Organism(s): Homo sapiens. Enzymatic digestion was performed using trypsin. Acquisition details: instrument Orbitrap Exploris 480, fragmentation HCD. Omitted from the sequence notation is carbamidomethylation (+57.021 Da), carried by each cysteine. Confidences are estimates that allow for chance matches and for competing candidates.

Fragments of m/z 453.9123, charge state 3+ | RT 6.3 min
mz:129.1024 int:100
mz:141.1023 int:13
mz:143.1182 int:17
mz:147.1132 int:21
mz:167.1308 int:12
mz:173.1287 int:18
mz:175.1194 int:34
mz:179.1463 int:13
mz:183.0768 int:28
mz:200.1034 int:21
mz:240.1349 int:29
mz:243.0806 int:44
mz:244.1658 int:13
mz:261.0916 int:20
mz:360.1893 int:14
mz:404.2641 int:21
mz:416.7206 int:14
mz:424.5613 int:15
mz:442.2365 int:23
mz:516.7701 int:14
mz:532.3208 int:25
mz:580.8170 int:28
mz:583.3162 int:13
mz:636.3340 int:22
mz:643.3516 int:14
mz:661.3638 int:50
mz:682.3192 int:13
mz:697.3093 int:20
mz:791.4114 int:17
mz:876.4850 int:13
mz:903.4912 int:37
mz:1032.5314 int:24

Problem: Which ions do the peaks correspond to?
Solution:
m/z 129.1024: y1-H2O+
m/z 661.3638: y5+
m/z 903.4912: y7+
m/z 183.0768: b2-NH3+
m/z 580.8170: y9++
m/z 532.3208: y4+
m/z 1032.5314: y8+
m/z 636.3340: y10-NH3++
m/z 147.1132: y1+
m/z 200.1034: b2+
m/z 404.2641: y3+
m/z 516.7701: y8++
m/z 643.3516: y5-H2O+

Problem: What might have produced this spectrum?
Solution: {"AQKELEEQTRK": 0.99}

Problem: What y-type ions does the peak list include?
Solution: y1, y3, y4, y5, y7, y8 and y9.

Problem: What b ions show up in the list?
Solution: b2.

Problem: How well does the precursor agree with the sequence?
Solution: Referenced to the computed m/z of 453.9124, the error is -0.2 ppm.

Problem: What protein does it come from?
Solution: Radixin (RDX, P35241), residues 361 to 371.